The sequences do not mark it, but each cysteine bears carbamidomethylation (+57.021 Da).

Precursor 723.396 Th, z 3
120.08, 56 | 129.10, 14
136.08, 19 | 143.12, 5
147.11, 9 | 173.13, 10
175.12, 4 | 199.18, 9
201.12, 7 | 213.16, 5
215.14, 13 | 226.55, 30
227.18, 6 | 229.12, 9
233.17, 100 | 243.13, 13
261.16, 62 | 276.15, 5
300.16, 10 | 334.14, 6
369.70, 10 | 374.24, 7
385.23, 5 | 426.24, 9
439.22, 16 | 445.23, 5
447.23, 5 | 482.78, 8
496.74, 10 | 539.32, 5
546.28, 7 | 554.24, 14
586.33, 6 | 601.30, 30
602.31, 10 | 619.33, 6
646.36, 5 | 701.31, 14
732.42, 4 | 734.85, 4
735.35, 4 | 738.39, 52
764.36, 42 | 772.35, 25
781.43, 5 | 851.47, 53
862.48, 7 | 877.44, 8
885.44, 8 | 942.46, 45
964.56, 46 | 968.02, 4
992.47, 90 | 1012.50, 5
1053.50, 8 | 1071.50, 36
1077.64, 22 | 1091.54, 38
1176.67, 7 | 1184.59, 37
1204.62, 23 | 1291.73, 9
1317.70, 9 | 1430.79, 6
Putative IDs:
- RLDTDYIDVLLLHRPDTL	99%
Modifications: none
Elemental formula: C97H158N26O30
Theoretical neutral mass: 2167.1637 Da
Intensity explained: 49%
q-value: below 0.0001
Protein: Oxidoreductase (Ferpe_1732, H9UE42)
Residues: 104-121
Species: Fervidobacterium pennivorans
Peptide ends: one end was not made by the enzyme
Stretches of unproven order: R1-D5, H13-R14, P15-L18
Labelled peaks:
imm Y: 136.08
int LL-CO: 199.18
int LD-CO: 201.12
int VL: 213.16
y2-H2O: 215.14
int LL: 227.18
int LD: 229.12
y6²⁺: 369.70
y7²⁺: 426.24
b7²⁺: 439.22
y4: 445.23
y8²⁺: 482.78
b8²⁺: 496.74
y9²⁺: 539.32
b9²⁺: 546.28
b5: 601.30
y6: 738.39
b6: 764.36
y7: 851.47
b14²⁺: 862.48
b7: 877.44
y8: 964.56
b8: 992.47
y9: 1077.64
b9: 1091.54
b10: 1204.62
y11: 1291.73
b11: 1317.70
b12: 1430.79

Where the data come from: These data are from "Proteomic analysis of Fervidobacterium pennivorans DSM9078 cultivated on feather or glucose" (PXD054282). The origin of the sample is Fervidobacterium pennivorans DSM 9078. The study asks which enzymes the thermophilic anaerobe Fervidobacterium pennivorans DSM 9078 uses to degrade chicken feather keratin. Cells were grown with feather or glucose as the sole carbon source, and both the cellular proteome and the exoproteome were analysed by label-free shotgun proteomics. The sample was digested using trypsin. Measurements were performed with Orbitrap Exploris 480 as the instrument.